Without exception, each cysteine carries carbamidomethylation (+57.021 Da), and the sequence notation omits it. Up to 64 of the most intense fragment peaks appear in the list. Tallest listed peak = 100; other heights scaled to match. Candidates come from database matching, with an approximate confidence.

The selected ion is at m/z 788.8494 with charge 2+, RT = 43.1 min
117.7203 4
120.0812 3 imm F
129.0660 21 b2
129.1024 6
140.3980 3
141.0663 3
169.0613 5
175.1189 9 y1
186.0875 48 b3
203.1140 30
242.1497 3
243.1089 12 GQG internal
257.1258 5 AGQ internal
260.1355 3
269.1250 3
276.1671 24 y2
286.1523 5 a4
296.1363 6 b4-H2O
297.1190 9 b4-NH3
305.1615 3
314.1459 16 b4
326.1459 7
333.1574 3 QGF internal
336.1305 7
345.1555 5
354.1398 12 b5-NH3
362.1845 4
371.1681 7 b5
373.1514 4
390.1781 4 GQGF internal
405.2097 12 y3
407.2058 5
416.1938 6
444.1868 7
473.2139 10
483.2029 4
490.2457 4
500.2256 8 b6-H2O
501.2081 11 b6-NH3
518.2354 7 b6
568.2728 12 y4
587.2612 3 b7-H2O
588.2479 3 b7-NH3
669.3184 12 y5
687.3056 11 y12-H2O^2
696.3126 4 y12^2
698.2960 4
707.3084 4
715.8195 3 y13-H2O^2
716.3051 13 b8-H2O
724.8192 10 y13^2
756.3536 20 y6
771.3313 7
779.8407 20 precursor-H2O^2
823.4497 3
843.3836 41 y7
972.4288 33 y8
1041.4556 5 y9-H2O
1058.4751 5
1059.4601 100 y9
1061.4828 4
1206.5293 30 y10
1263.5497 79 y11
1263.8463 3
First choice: GAGQGFSESSTYETR
Assignment confidence: confident, 99%
Mods: none; Calculated mass: 1575.6801 Da; Intensity explained: 80%; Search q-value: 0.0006; Measured neutral mass: 1575.684 Da; Order not shown by the fragments: G1-A2

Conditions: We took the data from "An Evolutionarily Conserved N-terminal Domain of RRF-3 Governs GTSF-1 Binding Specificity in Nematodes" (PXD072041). The study covers Caenorhabditis briggsae and Pristionchus pacificus. The proteins had been digested by trypsin. Instrument = Q Exactive Plus; fragmentation = HCD.